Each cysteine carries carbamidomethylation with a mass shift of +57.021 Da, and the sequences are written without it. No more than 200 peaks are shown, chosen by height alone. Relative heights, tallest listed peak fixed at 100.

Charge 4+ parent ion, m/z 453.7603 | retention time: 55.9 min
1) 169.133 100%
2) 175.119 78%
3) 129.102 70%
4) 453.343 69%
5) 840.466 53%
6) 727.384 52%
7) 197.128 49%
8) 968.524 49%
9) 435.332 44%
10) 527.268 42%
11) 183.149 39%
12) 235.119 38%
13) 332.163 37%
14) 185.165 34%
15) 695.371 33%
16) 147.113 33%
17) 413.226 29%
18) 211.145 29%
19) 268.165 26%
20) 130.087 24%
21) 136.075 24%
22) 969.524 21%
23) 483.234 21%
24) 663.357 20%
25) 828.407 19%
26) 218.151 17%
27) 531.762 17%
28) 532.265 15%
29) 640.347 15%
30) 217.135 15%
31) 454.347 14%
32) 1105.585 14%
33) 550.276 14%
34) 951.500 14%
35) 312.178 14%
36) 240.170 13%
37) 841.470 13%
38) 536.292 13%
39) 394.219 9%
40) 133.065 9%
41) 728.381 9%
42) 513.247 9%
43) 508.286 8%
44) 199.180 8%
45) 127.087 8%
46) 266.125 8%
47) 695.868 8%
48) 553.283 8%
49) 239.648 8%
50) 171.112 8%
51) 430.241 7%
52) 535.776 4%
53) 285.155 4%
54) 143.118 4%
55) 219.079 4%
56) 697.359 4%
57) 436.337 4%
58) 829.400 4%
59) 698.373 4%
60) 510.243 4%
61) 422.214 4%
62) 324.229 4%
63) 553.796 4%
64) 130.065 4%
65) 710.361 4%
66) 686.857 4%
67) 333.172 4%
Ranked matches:
  LPVIGNLHQLSLNTHR [secure, 99%]
Calculated mass: 1811.0166 Da
Mass error: -2.5 ppm
Share of listed intensity explained: 38%
Backbone bonds with an ion: 11 of 15
Observed mass: 1811.012 Da
Fragment matches:
- y1, 175.119
- a2, 183.149
- b2, 211.145
- int IGN, 285.155
- y2, 312.178
- y3, 413.226
- int GNLH, 422.214
- y4-17, 510.243
- y4, 527.268
- y5, 640.347
- y12-17(2+), 686.857
- y12(2+), 695.371
- y12(2+) iso1, 695.868
- y6-17, 710.361
- y6, 727.384
- y7, 840.466
- y7 iso1, 841.470
- y8-17, 951.500
- y8, 968.524
- y8 iso1, 969.524
- y9, 1105.585

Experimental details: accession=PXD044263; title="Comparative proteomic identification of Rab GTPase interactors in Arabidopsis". The biological material was derived from Arabidopsis thaliana. Digest: trypsin. Data acquired on Q Exactive.